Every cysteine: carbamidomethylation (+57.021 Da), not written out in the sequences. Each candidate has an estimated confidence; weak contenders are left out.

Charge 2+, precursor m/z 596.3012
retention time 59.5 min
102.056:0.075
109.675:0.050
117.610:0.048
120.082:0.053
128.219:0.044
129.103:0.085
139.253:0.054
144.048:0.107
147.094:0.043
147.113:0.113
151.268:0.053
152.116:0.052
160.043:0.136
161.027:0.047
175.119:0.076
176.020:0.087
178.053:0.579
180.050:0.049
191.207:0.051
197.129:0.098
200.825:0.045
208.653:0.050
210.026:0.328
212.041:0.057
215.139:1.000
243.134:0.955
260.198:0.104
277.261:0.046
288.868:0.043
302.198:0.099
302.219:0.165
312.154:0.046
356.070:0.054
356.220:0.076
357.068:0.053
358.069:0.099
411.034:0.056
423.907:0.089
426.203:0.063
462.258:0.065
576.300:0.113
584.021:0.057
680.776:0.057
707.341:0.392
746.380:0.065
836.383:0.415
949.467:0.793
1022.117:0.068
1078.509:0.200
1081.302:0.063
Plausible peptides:
  LELEMNSDLK (prob. 99%)
Modifications: none
Chemical formula: C50H86N12O19S
Theoretical neutral mass: 1190.5853 Da
Explained intensity: 58%
Species: Homo sapiens
Measured neutral mass: 1190.588 Da
Peptide ends: one end was not made by the enzyme
Annotated peaks: 215.139 -> a2; 243.134 -> b2; 949.467 -> y8; 836.383 -> y7; 707.341 -> y6; 1078.509 -> y9; 576.300 -> y5; 147.113 -> y1; 260.198 -> y2; 129.103 -> y1-H2O; 356.220 -> b3; 102.056 -> Imm-E; 462.258 -> y4

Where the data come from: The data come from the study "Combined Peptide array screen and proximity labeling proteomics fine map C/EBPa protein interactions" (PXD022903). Sample species: Homo sapiens. Protein digestion was performed with trypsin. Fragmented by HCD.